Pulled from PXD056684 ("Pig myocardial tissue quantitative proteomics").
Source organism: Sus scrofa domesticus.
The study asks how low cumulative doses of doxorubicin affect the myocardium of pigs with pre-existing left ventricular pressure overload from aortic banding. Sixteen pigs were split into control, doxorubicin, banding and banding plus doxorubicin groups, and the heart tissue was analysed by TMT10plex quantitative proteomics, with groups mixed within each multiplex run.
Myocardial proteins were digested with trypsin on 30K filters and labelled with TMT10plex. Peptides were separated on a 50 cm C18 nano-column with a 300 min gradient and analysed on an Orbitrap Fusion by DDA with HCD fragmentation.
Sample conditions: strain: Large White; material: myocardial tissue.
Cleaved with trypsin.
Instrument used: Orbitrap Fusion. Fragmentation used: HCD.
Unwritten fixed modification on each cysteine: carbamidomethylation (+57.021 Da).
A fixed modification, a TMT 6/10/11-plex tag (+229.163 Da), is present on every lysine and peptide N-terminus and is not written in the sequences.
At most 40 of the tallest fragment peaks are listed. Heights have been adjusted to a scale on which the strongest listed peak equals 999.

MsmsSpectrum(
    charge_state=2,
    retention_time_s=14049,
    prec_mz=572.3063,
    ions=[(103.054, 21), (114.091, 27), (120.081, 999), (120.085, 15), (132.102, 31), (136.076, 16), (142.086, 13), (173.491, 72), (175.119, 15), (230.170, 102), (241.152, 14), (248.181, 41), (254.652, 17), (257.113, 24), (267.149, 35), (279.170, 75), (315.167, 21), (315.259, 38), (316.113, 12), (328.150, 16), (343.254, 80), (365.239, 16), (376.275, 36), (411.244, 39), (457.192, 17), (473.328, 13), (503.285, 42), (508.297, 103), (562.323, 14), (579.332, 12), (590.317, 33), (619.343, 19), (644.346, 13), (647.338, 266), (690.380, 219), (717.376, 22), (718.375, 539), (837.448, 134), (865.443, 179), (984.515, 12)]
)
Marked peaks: 132.102 = y1, 279.170 = y2, 343.254 = b1, 503.285 = b2, 590.317 = b3, 647.338 = b4, 718.375 = b5, 865.443 = b6, 114.091 = y1-H2O, 315.259 = a1, 562.323 = a3, 619.343 = a4, 690.380 = a5, 837.448 = a6, 120.081 = F immonium, 230.170 = whole tag
Match: ICSGAFFL (99%)
Elemental formula: C51[13C]4H83N10[15N]O13S
Calculated mass: 1142.5997 Da
Precursor error: -1.5 ppm
Backbone bonds with an ion: 7 of 7
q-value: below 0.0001
Neutral mass: 1142.598 Da